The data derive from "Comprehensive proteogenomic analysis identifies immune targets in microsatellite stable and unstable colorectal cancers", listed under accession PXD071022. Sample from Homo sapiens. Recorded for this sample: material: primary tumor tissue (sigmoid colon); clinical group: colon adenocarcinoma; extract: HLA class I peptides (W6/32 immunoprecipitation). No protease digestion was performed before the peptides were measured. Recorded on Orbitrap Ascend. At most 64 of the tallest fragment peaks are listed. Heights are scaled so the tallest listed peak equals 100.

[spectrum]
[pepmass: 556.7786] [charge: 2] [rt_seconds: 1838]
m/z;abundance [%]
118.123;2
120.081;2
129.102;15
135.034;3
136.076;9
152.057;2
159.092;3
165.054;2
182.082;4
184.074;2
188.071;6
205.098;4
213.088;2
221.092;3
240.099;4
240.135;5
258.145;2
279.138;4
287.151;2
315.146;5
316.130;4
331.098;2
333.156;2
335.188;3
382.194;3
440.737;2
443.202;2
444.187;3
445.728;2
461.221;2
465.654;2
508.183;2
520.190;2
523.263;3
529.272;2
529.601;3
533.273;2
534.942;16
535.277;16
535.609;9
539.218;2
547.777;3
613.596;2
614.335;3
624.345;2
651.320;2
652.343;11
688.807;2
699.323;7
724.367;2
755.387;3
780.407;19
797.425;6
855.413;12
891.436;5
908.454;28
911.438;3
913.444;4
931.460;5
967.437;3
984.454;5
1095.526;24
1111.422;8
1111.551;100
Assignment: KEGVTHQQW
Certainty: very strong
Modifications: none; Calculated mass: 1111.5411 Da; Cleavages seen: 6 of 8; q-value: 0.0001; Protein match: PAN2-PAN3 deadenylation complex catalytic subunit PAN2 (PAN2, Q504Q3); Location: 882-890; Protein's organism: Homo sapiens
Marked peaks:
mz,ion
908.454,b8
780.407,b7
855.413,y7
652.343,b6
699.323,y5
891.436,b8-NH3
984.454,y8
315.146,y2-H2O
240.135,b2-H2O
316.130,y2-NH3
205.098,y1
547.777,precursor-H2O++
967.437,y8-NH3
382.194,b7-NH3++
159.092,immonium W
444.187,y3-NH3
445.728,b8-H2O++
624.345,a6
443.202,y3-H2O
333.156,y2
258.145,b2